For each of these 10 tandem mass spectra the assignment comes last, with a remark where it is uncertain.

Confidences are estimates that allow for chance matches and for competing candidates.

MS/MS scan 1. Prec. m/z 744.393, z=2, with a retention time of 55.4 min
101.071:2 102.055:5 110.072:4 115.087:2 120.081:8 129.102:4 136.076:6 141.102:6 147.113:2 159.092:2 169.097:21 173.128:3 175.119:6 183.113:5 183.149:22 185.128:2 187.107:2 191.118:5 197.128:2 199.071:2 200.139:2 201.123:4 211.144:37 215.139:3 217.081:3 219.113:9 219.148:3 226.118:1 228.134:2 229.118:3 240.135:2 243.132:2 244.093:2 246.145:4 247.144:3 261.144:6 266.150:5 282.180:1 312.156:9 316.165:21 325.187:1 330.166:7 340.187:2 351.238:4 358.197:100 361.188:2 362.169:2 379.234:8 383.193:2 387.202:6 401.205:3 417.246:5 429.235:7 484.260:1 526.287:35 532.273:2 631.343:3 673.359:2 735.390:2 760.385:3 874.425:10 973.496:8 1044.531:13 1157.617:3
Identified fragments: y1 +R at 175.119; y3 +LE at 417.246; y4 +D at 532.273; y5 +V at 631.343; y6 +E at 760.385; y7 +N at 874.425; y8 +V at 973.496; y9 +A at 1044.531; y10 +I at 1157.617; b2 +LS at 201.123; b3 +E at 330.166; b2-H2O at 183.113; b3-H2O at 312.156; a2 at 173.128; E immonium at 102.055
Best hit: LSEIAVNEVDLER picked at isotope +1
Estimated confidence: 0.99
Matched intensity: 19%
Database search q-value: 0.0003
Order not fixed by the main ion series: L1-S2, L11-E12

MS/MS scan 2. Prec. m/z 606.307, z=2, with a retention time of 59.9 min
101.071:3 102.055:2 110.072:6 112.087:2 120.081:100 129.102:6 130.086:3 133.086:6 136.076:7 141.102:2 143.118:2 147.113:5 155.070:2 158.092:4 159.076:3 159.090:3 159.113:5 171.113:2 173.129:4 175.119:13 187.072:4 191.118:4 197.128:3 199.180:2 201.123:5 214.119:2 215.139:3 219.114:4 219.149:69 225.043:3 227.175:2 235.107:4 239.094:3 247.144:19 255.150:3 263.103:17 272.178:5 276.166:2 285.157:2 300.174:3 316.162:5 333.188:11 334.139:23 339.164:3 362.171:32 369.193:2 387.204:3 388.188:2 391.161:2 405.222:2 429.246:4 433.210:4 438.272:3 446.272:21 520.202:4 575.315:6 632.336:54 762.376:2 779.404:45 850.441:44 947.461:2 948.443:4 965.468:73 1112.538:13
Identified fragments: y1 +R at 175.119; y2 +T at 276.166; y3 +G at 333.188; y4 +I at 446.272; y5 +E at 575.315; y6 +G at 632.336; y7 +F at 779.404; y8 +A at 850.441; y9 +D at 965.468; y10 +F at 1112.538; b2 +VF at 247.144; b3 +D at 362.171; b4 +A at 433.210; y1-NH3 at 158.092; y3-NH3 at 316.162; y4-NH3 at 429.246; y7-NH3 at 762.376; y9-H2O at 947.461; y9-NH3 at 948.443; a2 at 219.149; int IG-CO at 143.118; int GT at 159.076; int IG at 171.113; int DA at 187.072; int AF-CO at 191.118; int AF at 219.114; int FD-CO at 235.107; int FD at 263.103; int FDA at 334.139; int DAFG at 391.161; E immonium at 102.055; R-NH3 immonium at 112.087; F immonium at 120.081
Best hit: VFDAFGEIGTR
Estimated confidence: 0.99
Matched intensity: 85%
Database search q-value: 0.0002
Order not fixed by the main ion series: none

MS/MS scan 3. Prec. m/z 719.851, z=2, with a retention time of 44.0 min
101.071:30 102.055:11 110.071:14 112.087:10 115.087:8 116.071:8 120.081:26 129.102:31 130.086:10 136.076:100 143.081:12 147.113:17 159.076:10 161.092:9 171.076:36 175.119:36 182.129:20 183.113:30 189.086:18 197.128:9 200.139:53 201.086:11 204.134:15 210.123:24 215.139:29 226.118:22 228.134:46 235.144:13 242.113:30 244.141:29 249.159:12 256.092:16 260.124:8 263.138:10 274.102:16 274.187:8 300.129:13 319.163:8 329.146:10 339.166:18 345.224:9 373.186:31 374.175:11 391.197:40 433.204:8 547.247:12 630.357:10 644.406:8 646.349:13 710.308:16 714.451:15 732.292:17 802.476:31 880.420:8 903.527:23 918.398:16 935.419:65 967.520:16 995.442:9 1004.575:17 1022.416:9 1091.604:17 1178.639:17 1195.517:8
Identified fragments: y1 +K at 147.113; y2 +G at 204.134; y3 +N(+0.98) at 319.163; y4 +N at 433.204; y5 +N at 547.247; y6 +Y at 710.308; y8 +PQ at 935.419; b2 +QV at 228.134; b3 +Y at 391.197; y1-H2O at 129.102; y1-NH3 at 130.086; y8-NH3 at 918.398; b2-H2O at 210.123; b3-H2O at 373.186; a1 at 101.071; a2 at 200.139; int PQYNNN(+0.98) at 732.292; Y immonium at 136.076
Best hit: QVYIPQYNNN(+0.98)GK
Estimated confidence: 0.98
Matched intensity: 43%
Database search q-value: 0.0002
Order not fixed by the main ion series: Q1-V2, P5-Q6

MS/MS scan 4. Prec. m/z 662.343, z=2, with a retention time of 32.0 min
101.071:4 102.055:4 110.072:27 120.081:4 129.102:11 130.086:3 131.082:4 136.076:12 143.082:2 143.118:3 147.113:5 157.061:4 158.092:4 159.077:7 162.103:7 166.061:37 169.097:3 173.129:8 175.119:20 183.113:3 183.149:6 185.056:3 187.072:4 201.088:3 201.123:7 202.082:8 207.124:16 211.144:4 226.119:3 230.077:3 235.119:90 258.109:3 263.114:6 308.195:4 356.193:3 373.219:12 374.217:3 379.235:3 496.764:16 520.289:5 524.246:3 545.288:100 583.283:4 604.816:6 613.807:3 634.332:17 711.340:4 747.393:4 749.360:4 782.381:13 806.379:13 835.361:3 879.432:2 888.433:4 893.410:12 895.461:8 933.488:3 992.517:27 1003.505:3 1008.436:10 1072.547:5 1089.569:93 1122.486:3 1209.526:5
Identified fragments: y1 +R at 175.119; y5 at 583.283; y6 +Q at 711.340; y7 +A at 782.381; y8 +I at 895.461; y9 +P at 992.517; y9++ at 496.764; y10 +P at 1089.569; y10++ at 545.288; b2 +PH at 235.119; y1-NH3 at 158.092; y10-NH3 at 1072.547; y11-H2O++ at 604.816; a2 at 207.124; int TG-CO at 131.082; int TG at 159.077; int PI-CO at 183.149; int PI at 211.144; int PPI at 308.195; int PPIA at 379.235; Q immonium at 101.071; H immonium at 110.072; Y immonium at 136.076
Best hit: PHPPIAQSTGYR
Estimated confidence: 0.99
Matched intensity: 66%
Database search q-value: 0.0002
Order not fixed by the main ion series: P1-H2, S8-Y11

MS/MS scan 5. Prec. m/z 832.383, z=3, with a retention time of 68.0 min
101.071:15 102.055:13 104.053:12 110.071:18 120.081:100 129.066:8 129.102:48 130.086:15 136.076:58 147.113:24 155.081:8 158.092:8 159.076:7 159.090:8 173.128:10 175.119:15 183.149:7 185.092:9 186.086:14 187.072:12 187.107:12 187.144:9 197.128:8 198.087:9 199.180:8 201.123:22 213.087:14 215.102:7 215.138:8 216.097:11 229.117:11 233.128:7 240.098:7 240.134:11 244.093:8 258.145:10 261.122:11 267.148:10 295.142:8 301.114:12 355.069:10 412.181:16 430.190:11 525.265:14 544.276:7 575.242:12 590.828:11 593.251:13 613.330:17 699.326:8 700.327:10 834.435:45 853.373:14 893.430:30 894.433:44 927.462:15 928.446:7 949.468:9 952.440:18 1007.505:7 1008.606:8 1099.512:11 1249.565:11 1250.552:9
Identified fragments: y1 +K at 147.113; y7 at 834.435; y8 +D at 949.468; y11 +GEN at 1249.565; b5 at 593.251; b7 +PY at 853.373; b8 +V at 952.440; b9 +F at 1099.512; y1-H2O at 129.102; y1-NH3 at 130.086; b5-H2O at 575.242; int GEN at 301.114; Q immonium at 101.071; E immonium at 102.055; F immonium at 120.081; Y immonium at 136.076
Best hit: GYKEDPYVFFGENDPDYQAIK
Estimated confidence: 0.90
Matched intensity: 43%
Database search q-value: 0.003
Order not fixed by the main ion series: G1-D5, P6-Y7, G11-N13, P15-I20

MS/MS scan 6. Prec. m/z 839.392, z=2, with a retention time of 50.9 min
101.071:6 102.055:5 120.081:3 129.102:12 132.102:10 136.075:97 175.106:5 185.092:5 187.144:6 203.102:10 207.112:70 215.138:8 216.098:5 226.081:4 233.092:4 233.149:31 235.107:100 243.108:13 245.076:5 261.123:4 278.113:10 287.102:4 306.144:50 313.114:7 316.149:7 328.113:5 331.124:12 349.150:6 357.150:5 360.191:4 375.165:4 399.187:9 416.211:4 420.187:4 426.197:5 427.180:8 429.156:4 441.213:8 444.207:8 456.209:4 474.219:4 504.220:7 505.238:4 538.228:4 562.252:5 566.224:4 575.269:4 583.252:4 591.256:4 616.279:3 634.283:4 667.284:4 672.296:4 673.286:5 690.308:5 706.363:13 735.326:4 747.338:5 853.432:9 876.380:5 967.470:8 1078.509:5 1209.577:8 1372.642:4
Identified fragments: -
Best hit: no confident match

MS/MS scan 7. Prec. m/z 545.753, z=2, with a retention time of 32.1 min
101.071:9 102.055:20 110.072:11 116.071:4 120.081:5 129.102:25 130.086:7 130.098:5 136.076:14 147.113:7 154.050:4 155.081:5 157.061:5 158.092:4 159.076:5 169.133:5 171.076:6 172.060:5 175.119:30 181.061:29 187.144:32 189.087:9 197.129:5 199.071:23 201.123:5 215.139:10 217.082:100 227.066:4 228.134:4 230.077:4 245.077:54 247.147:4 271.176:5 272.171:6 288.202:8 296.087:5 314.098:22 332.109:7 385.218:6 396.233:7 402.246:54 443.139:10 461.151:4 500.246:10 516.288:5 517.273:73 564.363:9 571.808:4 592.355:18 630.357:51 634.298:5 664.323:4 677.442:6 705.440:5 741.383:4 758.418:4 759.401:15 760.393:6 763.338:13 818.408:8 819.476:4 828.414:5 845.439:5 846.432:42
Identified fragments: y1 +R at 175.119; y2 +I at 288.202; y3 +N at 402.246; y4 +N(+0.98) at 517.273; y5 +I at 630.357; y6 +E at 759.401; y7 +S at 846.432; b2 +DE at 245.077; b3 +S at 332.109; b4 +E at 461.151; y1-NH3 at 158.092; y2-NH3 at 271.176; y3-NH3 at 385.218; y4-NH3 at 500.246; y6-H2O at 741.383; y7-H2O at 828.414; b2-H2O at 227.066; b3-H2O at 314.098; b4-H2O at 443.139; a2 at 217.082; int NI at 228.134; int N(+0.98)N at 230.077; E immonium at 102.055
Best hit: DESEIN(+0.98)NIR
Estimated confidence: 0.98
Matched intensity: 60%
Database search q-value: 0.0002
Order not fixed by the main ion series: D1-E2

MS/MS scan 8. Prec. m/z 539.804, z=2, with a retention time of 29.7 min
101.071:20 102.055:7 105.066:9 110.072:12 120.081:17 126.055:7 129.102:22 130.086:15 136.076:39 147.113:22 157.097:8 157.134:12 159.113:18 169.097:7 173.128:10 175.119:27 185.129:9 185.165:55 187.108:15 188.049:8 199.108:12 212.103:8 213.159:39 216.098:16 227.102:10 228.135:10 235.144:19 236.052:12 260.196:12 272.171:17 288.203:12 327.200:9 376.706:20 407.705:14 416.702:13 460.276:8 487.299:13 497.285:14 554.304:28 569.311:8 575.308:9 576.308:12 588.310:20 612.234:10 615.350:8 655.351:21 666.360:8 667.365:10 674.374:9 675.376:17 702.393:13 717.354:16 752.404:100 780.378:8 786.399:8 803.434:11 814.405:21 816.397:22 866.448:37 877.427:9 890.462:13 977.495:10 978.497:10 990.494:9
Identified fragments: y1 +R at 175.119; y2 +P at 272.171; y4 +PQ at 497.285; y5 +G at 554.304; y6 +T at 655.351; y7 +P at 752.404; y7++ at 376.706; y8 +N at 866.448; b2 +VL at 213.159; b3 +N at 327.200; a2 at 185.165; Q immonium at 101.071
Best hit: VLNPTGPQPR
Estimated confidence: 0.99
Matched intensity: 37%
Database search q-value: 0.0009
Order not fixed by the main ion series: V1-L2, P7-Q8

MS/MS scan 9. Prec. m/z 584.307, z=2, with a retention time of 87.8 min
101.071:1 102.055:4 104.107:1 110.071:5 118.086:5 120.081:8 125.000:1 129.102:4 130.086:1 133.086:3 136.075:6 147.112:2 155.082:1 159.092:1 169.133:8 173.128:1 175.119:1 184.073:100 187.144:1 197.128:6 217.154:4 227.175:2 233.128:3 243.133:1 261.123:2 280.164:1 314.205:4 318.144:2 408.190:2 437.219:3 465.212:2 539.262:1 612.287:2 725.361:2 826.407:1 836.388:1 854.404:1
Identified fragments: y1 +V at 118.086; y2 +V at 217.154; y3 +P at 314.205; b4 at 465.212; b5 +F at 612.287; b6 +I at 725.361; b7 +E at 854.404; b7-H2O at 836.388; a4 at 437.219; a7 at 826.407; E immonium at 102.055; F immonium at 120.081; Y immonium at 136.075
Best hit: FGPYFIEPVV
Estimated confidence: 0.95
Matched intensity: 21%
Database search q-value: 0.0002
Order not fixed by the main ion series: F1-Y4

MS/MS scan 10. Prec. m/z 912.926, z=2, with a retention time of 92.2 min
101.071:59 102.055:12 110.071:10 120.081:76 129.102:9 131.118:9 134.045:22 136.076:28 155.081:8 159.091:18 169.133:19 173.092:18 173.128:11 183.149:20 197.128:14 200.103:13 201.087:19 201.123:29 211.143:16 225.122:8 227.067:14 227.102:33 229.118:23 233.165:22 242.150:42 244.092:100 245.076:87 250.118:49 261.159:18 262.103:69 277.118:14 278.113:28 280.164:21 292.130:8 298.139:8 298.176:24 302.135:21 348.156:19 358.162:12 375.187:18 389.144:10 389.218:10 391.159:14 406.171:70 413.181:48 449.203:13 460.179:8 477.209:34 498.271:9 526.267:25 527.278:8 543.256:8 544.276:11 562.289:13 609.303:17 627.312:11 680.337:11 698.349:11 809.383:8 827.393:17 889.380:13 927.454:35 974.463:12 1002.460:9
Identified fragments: y1 +D at 134.045; y2 +Q at 262.103; y3 +L at 375.187; b2 +NY at 278.113; b3 +Q at 406.171; b4 +A at 477.209; b7 +PEW at 889.380; b8 +L at 1002.460; y2-H2O at 244.092; y2-NH3 at 245.076; y3-NH3 at 358.162; b3-NH3 at 389.144; b4-NH3 at 460.179; a2 at 250.118; int TA-H2O at 155.081; int TA at 173.092; int QA at 200.103; int AE at 201.087; int PE at 227.102; int FL-CO at 233.165; int LQ at 242.150; int FL at 261.159; int EF at 277.118; int YQ at 292.130; int APE at 298.139; int TAE at 302.135; int AEF at 348.156; int FLQ at 389.218; int PEW at 413.181; int TAEF at 449.203; int PEWL at 526.267; int PEWLT at 627.312; int PEWLTA at 698.349; Q immonium at 101.071; E immonium at 102.055; F immonium at 120.081; Y immonium at 136.076; W immonium at 159.091
Best hit: NYQAPEWLTAEFLQD
Estimated confidence: 0.99
Matched intensity: 74%
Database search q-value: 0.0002
Order not fixed by the main ion series: N1-Y2, P5-W7, T9-F12

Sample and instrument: Origin (species): Drosophila melanogaster. Protein cleavage by trypsin. Run on Q Exactive, fragmented with HCD.